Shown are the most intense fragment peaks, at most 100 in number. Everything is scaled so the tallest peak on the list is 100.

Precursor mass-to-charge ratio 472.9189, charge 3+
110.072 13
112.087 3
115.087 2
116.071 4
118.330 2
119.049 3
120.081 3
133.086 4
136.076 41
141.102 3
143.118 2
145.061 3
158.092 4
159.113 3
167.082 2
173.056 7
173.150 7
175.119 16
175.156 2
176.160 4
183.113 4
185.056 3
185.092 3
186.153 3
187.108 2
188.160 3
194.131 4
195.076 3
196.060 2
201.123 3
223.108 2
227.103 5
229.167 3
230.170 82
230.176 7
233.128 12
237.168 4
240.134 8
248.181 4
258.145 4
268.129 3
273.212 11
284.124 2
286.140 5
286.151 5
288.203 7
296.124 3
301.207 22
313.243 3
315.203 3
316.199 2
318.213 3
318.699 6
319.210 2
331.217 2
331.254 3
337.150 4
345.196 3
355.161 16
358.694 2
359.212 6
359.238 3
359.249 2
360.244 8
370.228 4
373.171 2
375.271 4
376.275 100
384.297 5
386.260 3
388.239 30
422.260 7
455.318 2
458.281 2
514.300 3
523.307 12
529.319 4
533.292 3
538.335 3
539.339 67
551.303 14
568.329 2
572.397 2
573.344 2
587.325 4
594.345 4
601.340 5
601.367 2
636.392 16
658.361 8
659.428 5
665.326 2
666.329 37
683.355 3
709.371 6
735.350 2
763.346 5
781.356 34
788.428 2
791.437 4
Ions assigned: 136.076 = Y immonium | 230.170 = whole tag | 273.212 = a1 | 301.207 = b1 | 318.699 = y3++ | 359.249 = y1-NH3 | 360.244 = a2 | 370.228 = b2-H2O | 376.275 = y1 | 388.239 = b2 | 523.307 = a3 | 533.292 = b3-H2O | 539.339 = y2 | 551.303 = b3 | 636.392 = y3 | 666.329 = b4 | 763.346 = b5-H2O | 781.356 = b5
Candidate: [TMT6plex]-ASYDDPYK[TMT6plex]
How sure: high
Modifications: a TMT 6/10/11-plex tag on the N-terminus and a TMT 6/10/11-plex tag on K8; Molecular formula: C59[13C]8H99N11[15N]2O20; Precursor error: +0.7 ppm; Organism: Homo sapiens; Order not fixed by the main ion series: none

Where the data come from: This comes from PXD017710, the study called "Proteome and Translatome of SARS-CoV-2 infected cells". Taxonomy: Homo sapiens. Experimental condition: run type: fraction series; material: cells; fraction: 2. The enzyme used for digestion was trypsin. Which instrument and fragmentation? Q Exactive HF and HCD.